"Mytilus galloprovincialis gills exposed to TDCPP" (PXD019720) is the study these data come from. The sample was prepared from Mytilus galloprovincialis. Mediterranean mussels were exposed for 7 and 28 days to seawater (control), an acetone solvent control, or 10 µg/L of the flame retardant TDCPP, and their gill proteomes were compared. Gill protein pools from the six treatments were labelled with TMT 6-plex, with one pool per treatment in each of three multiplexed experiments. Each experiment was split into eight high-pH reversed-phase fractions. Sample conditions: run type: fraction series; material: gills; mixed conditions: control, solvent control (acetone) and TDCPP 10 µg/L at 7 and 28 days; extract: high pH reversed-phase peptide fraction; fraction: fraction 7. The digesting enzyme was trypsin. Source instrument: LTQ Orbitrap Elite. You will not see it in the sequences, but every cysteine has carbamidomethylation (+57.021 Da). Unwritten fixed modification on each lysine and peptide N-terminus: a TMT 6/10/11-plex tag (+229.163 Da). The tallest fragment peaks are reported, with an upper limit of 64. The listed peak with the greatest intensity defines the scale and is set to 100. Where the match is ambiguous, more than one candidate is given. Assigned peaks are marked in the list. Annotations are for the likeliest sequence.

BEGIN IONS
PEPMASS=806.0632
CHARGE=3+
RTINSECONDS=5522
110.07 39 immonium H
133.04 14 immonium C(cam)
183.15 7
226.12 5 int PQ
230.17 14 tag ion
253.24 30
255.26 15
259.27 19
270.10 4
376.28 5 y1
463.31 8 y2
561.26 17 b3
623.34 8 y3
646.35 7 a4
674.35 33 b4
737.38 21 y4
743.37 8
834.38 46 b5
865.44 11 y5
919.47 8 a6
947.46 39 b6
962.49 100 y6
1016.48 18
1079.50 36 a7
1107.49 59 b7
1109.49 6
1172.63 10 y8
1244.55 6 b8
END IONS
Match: CGNICLCHPIPQNCSK (99%)
Mass error: -0.3 ppm
Bond coverage: 12 of 15
Source protein: Uncharacterized protein (MGAL_10B077385, A0A8B6BXB2)
Observed mass: 2415.168 Da